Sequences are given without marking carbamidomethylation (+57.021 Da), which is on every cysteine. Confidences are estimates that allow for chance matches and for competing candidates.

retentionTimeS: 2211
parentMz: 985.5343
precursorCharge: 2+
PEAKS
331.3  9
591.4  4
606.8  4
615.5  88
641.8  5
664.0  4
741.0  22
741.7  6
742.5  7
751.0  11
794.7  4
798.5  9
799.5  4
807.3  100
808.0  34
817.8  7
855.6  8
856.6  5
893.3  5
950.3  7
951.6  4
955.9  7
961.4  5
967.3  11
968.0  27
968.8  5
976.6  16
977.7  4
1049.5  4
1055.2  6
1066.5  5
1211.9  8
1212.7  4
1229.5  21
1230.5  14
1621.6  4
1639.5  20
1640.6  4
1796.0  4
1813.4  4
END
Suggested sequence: ALGDLGVDYVIIGHSERR (confidence 99%)
Monoisotopic mass: 1969.0381 Da
Mass error: +8.1 ppm
Share of listed intensity explained: 67%
Source protein: Triosephosphate isomerase (tpiA, A0A2T5IN60)
Location: 82-99
Residues the ladder does not order: A1-L2, G3-D4, G6-D8, I11-E16
Ion assignments: y2 +RR 331.3; y8 967.3; y9 +V 1066.5; y10(2+) +Y 615.5; y13(2+) +GVD 751.0; y14(2+) +L 807.3; y16(2+) +GD 893.3; b16 1639.5; y8-NH3 950.3; y9-NH3 1049.5; y13-H2O(2+) 741.7; y14-H2O(2+) 798.5; y15-H2O(2+) 855.6; b16-H2O 1621.6; y6 or b8 741.0; y10 or b12 1229.5; p-H2O(2+) 976.6; b16 M+1 1640.6

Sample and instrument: The analysed material came from Trichococcus patagoniensis. The sample: strain: DSM 18806T; material: cells; treatment: growth at 30 °C; extract: French press lysate, in-gel tryptic digest; fraction: gel slice c. Proteolysis was carried out with trypsin. Acquisition details: instrument LTQ Orbitrap, fragmentation CID. Fragment masses are of low resolution, good to about 0.5 m/z.